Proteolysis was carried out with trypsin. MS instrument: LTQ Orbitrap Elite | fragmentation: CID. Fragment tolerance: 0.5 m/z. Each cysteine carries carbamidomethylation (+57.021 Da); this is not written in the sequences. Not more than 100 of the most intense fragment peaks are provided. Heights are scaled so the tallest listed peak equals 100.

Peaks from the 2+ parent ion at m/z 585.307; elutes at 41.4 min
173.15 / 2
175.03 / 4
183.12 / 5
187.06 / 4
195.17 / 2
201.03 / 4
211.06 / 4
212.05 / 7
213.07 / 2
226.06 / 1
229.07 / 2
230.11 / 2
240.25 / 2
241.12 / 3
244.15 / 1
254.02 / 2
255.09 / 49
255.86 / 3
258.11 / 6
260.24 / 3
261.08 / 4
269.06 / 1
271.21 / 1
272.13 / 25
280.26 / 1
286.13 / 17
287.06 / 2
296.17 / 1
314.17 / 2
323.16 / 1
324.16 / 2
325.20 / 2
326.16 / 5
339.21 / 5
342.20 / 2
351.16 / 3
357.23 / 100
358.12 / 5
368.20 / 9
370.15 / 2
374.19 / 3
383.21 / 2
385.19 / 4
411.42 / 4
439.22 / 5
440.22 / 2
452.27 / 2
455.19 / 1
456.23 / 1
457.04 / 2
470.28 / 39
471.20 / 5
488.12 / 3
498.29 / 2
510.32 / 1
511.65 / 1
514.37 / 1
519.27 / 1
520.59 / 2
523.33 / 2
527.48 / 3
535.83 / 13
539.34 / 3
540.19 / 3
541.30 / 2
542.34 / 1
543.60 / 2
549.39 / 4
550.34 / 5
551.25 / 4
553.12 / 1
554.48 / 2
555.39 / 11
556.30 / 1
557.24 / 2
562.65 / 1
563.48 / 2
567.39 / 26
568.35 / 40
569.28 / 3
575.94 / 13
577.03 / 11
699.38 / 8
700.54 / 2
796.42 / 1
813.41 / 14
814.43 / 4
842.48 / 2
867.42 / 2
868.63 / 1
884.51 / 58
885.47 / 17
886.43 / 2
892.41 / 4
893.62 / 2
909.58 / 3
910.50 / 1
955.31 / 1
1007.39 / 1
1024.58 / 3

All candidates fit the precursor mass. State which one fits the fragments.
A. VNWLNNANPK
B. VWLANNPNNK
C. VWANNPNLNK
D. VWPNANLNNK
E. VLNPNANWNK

C, which is VWANNPNLNK. Ion matches (b and y): 5 for A, 8 for B, 12 for C, 8 for D and 4 for E.

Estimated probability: 99%
Fragment matches: 258.11 (a_2+); 261.08 (y_2+); 286.13 (b_2+); 339.21 (b_3-H2O+); 357.23 (b_3+); 358.12 (b_3+ M+1); 374.19 (y_3+); 470.28 (y_4-H2O+); 535.83 (y_9++); 567.39 (b_5-H2O+ or y_5-H2O+); 568.35 (y_5-NH3+); 569.28 (y_5-NH3+ M+1); 699.38 (y_6+); 700.54 (y_6+ M+1); 813.41 (y_7+); 814.43 (y_7+ M+1); 867.42 (y_8-NH3+); 884.51 (y_8+); 885.47 (y_8+ M+1); 892.41 (b_8-NH3+); 909.58 (b_8+); 910.50 (b_8+ M+1)